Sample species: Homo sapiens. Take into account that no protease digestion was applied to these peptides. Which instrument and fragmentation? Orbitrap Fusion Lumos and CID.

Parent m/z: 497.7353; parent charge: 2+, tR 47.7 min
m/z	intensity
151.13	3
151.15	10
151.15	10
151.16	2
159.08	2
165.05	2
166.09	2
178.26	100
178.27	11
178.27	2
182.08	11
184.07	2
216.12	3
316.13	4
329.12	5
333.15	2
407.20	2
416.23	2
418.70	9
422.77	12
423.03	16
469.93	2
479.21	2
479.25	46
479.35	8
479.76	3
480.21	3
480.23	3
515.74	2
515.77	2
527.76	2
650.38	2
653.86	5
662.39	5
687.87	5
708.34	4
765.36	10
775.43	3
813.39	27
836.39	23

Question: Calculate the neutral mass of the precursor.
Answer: Result 993.456 Da; calc: (m/z − 1.00728) × 2.

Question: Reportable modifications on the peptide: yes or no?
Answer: None.

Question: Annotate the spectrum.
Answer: 182.08 (y1 +Y), 708.34 (y5), 765.36 (y6 +G), 836.39 (y7 +A), 418.70 (y7++), 159.08 (b2 +SA), 813.39 (b8), 407.20 (b8++)

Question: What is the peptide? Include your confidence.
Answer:
* SAAGFHLEY (0.99)